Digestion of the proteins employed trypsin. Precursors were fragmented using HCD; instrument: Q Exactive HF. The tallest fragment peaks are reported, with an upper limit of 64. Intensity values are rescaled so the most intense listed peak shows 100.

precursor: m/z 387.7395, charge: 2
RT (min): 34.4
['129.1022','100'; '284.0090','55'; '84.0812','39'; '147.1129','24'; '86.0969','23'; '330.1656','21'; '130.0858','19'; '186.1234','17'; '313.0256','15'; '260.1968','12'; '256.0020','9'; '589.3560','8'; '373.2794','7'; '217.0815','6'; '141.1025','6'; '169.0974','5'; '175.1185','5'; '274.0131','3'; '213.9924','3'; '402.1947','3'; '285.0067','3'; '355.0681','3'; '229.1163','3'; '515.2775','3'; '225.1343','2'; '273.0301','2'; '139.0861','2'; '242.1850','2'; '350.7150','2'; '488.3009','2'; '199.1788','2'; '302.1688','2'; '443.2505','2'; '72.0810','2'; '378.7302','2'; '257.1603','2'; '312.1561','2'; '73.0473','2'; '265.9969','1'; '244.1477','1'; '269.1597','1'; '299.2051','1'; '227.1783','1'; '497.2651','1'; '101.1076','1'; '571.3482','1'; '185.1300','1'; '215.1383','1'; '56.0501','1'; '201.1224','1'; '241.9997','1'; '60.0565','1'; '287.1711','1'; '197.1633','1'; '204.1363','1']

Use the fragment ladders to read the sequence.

Neutral precursor mass: 773.464 Da, from m/z 387.7395 at charge 2+.

y series, read from the C-terminus, starting from water plus a proton (19.018):
y1 147.1129: +128.0951 = K
y2 260.1968: +113.0839 = L/I
y3 373.2794: +113.0826 = L/I
y4 488.3009: +115.0215 = D
y5 589.3560: +101.0551 = T
Gap between the last y ion and the whole peptide (MH+): 185.12 = a gap that could be G + K

b ions: N-terminus first, starting mass one proton (1.007):
b2 186.1234: +185.1161 = a gap that could be G + K
b3 287.1711: +101.0477 = T
b4 402.1947: +115.0236 = D
b5 515.2775: +113.0828 = L/I
How far from the last b ion to MH+ minus water? 241.18 = a gap that could be K + L/I

That gives {185.1161}TDLLK; these steps do not settle the rest. Read L as L or I.

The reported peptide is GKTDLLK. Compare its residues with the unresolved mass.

185.1161: GK, 185.116 by calculation
Whole peptide: calculated 773.465 Da, measured 773.464.

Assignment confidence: firm
Marked peaks:
mz,ion
129.1022,y1-H2O
84.0812,K-NH3 immonium
147.1129,y1
86.0969,L/I immonium
330.1656,internal TDL
130.0858,y1-NH3
186.1234,b2
260.1968,y2
589.3560,y5
373.2794,y3
169.0974,b2-NH3
402.1947,b4
515.2775,b5
242.1850,y2-H2O
350.7150,y6-NH3^2
488.3009,y4
443.2505,internal TDLL
378.7302,precursor-H2O^2
312.1561,internal TDL-H2O
269.1597,b3-H2O
497.2651,b5-H2O
101.1076,K immonium
571.3482,y5-H2O
287.1711,b3